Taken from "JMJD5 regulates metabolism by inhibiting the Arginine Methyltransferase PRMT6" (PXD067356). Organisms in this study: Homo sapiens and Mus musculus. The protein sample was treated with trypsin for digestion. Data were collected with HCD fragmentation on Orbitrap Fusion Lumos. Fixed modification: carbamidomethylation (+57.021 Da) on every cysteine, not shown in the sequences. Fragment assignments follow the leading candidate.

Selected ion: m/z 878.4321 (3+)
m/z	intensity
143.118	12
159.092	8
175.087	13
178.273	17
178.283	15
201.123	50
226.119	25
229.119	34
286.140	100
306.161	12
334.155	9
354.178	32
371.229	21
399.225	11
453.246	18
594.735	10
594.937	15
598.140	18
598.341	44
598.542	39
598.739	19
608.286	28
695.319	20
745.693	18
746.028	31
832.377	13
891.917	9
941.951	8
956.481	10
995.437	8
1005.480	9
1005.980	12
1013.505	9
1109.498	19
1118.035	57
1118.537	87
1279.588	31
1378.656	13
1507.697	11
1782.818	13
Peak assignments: 201.12 is a2, 226.12 is internal PQ, 229.12 is b2, 286.14 is b3, 354.18 is internal PQQ, 371.23 is a4, 399.23 is b4, 453.25 is internal PQQV, 608.29 is y5, 695.32 is y6, 832.38 is y7, 891.92 is y15++, 995.44 is y8, 1005.48 is y17++, 1005.98 is y17++ 13C, 1013.51 is b18++, 1118.04 is y19++, 1118.54 is y19++ 13C, 1279.59 is y11, 1378.66 is y12, 1507.70 is y13, 1782.82 is y15
Best match: DIGIPQQVFQEVGINYHSPFGCK, probability 99%
Precursor mass error: +0.0 ppm; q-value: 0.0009; Measured neutral mass: 2632.274 Da; Termini: one end was not made by the enzyme; Stretches of unproven order: D1-I2, P5-Q6, Q7-V8, F9-Q10, G13-N15, P19-K23